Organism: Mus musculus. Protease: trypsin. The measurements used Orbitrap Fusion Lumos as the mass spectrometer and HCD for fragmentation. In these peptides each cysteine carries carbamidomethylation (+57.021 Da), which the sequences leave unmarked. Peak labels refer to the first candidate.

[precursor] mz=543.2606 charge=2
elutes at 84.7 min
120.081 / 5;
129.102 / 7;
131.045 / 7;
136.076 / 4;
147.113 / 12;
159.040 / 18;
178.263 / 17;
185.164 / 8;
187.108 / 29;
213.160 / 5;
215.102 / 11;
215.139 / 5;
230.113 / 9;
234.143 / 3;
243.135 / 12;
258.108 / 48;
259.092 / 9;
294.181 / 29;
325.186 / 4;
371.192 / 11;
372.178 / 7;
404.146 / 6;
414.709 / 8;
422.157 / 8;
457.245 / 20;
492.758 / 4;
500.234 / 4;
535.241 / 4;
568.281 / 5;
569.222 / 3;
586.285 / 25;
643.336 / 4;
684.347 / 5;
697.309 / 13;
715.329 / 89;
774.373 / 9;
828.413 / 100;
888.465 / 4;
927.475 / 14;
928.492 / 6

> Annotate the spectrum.
147.113 = y_1 +K | 294.181 = y_2 +F | 457.245 = y_3 +Y | 586.285 = y_4 +E | 715.329 = y_5 +E | 828.413 = y_6 +I | 414.709 = y_6(2+) | 927.475 = y_7 +V | 159.040 = b_1 +[Carbamyl]-D | 258.108 = b_2 +V | 371.192 = b_3 +I | 500.234 = b_4 +E | 129.102 = y_1-18 | 568.281 = y_4-18 | 131.045 = a_1 | 230.113 = a_2 | 185.164 = VI-28 internal | 213.160 = VI internal | 215.139 = IE-28 internal | 243.135 = IE internal | 259.092 = EE internal | 372.178 = IEE internal | 404.146 = EEY-18 internal | 422.157 = EEY internal | 535.241 = IEEY internal | 569.222 = EEYF internal | 120.081 = imm F | 136.076 = imm Y

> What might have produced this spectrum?
[Carbamyl]-DVIEEYFK (confidence 90%)

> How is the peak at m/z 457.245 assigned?
m/z 457.245 is identified as y_3, representing the last 3 residues (YFK), charge 1+.